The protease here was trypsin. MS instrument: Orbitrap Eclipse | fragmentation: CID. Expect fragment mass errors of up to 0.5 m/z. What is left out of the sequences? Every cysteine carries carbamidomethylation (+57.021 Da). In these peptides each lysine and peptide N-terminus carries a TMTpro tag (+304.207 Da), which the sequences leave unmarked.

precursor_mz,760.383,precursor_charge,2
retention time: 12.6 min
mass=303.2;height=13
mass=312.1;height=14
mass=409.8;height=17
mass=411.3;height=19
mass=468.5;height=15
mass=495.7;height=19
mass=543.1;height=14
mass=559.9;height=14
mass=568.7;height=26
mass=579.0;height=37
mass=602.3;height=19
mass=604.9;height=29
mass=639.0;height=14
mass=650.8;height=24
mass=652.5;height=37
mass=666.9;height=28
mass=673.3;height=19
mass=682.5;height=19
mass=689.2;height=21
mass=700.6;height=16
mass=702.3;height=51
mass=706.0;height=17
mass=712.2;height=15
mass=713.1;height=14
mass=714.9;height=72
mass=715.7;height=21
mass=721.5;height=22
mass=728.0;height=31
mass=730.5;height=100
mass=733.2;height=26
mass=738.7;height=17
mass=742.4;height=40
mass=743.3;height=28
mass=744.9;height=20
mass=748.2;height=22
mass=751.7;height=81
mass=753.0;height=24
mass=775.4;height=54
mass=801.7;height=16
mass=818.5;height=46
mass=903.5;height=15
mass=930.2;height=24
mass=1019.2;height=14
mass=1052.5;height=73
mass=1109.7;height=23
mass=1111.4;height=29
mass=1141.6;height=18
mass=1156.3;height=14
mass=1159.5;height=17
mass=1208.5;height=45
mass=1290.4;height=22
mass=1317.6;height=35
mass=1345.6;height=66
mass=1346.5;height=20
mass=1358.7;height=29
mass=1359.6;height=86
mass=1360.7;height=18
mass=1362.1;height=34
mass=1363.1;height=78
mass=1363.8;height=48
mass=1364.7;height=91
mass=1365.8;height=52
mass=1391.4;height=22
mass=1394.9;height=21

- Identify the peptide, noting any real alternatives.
  YNHVCMVHR
Confidence: 98%
Also possible: none found

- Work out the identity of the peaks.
  312.1 y2, 409.8 b4^2, 411.3 y3, 604.9 b7^2, 702.3 y5, 751.7 parent-H2O^2, 818.5 b4, 1052.5 y8, 1109.7 b6, 1208.5 b7, 1345.6 b8, 1346.5 b8+i

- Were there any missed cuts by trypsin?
  The peptide contains none.

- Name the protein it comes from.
  Tryptophan 2,3-dioxygenase (Tdo2, P48776), residues 326 to 334.

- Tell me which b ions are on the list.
  b4, b6, b7 and b8.

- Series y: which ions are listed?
  y2, y3, y5 and y8.